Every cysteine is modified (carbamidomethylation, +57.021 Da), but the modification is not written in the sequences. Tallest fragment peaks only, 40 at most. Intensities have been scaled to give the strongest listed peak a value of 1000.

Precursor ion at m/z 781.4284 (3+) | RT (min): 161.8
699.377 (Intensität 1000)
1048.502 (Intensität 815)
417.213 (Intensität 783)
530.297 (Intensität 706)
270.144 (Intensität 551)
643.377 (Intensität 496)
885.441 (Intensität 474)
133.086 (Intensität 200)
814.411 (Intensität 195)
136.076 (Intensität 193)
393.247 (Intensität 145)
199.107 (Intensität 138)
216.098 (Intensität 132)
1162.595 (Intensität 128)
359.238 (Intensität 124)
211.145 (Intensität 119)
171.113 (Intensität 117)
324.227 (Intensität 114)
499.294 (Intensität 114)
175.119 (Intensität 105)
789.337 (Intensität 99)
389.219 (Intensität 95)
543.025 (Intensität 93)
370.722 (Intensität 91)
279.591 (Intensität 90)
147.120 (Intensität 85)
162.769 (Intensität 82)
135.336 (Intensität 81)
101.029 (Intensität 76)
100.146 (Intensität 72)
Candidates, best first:
1. (+26.02)-TAAFLLPILSQIYADGPGEALR (confidence 0.90)
Mods: an acetaldehyde adduct on the N-terminus
Calculated mass: 2341.2682 Da
Precursor mass error: -2.1 ppm
Cleavages seen: 11 of 21
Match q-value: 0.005
Precursor neutral mass: 2341.263 Da
Order not shown by the fragments: T1-A2, P7-I12, G16-E19, A20-L21
Marked peaks:
y1	175.119
y3	359.238
y7	699.377
y8	814.411
y9	885.441
y10	1048.502
b2	199.107
b3	270.144
b4	417.213
b5	530.297
b6	643.377
a2	171.113
a4	389.219
int. LP	211.145
int. SQ	216.098
int. LLP	324.227
imm(Y)	136.076

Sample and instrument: Sample: Mus musculus. Recorded for this sample: strain: E14 embryonic stem cells; material: nuclear extract; genotype: endogenous N-terminal FLAG-HA-tagged Kat6b; treatment: FLAG affinity purification, bait KAT6B; extract: anti-FLAG pull-down eluate, in-gel trypsin digest. The proteins underwent trypsin digestion. Tandem mass spectra were obtained on Orbitrap Fusion Lumos by means of HCD fragmentation.